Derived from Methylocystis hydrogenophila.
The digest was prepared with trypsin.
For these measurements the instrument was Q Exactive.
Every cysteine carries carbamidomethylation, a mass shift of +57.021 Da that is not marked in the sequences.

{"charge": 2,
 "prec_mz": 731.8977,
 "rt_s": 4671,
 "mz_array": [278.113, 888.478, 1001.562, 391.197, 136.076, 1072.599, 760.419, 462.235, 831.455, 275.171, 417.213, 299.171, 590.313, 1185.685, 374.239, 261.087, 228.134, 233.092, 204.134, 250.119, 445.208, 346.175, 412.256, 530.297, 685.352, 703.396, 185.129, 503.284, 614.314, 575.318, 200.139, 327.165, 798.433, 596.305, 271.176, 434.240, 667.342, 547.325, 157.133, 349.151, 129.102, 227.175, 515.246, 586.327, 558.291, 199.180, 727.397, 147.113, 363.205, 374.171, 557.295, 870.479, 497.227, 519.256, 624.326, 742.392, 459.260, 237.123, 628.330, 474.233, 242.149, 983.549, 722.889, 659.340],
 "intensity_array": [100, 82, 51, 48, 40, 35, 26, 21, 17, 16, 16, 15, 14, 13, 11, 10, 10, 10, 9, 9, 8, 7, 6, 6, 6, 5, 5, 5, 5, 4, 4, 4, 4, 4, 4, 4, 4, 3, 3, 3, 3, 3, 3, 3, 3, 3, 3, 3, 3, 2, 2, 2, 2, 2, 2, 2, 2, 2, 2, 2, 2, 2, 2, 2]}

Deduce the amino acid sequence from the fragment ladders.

With a charge of 2+, the precursor at m/z 731.8977 amounts to 1461.781 Da as a neutral molecule.

y-ion series, C-terminus onward, starting at 19.018 (water plus a proton):
y1 147.113: +128.095 = K
y2 204.134: +57.021 = G
y3 275.171: +71.037 = A
y4 374.239: +99.068 = V
y5 503.284: +129.045 = E
y6 590.313: +87.029 = S
y7 703.396: +113.083 = L/I
y8 760.419: +57.023 = G
y9 831.455: +71.036 = A
y10 888.478: +57.023 = G
y11 1001.562: +113.084 = L/I
y12 1072.599: +71.037 = A
y13 1185.685: +113.086 = L/I
Gap between the last y ion and the whole peptide (MH+): 277.10 = perhaps N + Y (order unknown)

The b series is read from the N-terminus and starts from a proton (1.007):
b2 278.113: +277.106 = perhaps N + Y (order unknown)
b3 391.197: +113.084 = L/I
b4 462.235: +71.038 = A
b5 575.318: +113.083 = L/I

Partial sequence: <277.106>LALGAGLSEVAGK. Any L could be I.

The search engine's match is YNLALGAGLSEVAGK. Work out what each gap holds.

277.106 Da is YN, whose residues add up to 277.106.
The peptide's calculated mass is 1461.783 Da.

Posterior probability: 0.99
Fragment assignments: 129.102 y1-H2O, 136.076 immonium Y, 147.113 y1, 157.133 internal-LA-CO, 185.129 internal-LA, 200.139 internal-NL-CO, 204.134 y2, 228.134 internal-NL, 242.149 internal-ALG, 250.119 a2, 261.087 b2-NH3, 275.171 y3, 278.113 b2, 299.171 internal-NLA, 363.205 a3, 374.171 b3-NH3, 374.239 y4, 391.197 b3, 412.256 internal-NLAL, 434.240 a4, 445.208 b4-NH3, 462.235 b4, 503.284 y5, 547.325 a5, 558.291 b5-NH3, 575.318 b5, 590.313 y6, 703.396 y7, 722.889 precursor-H2O^2, 742.392 b8-H2O, 760.419 y8, 831.455 y9, 888.478 y10, 983.549 y11-H2O, 1001.562 y11, 1072.599 y12, 1185.685 y13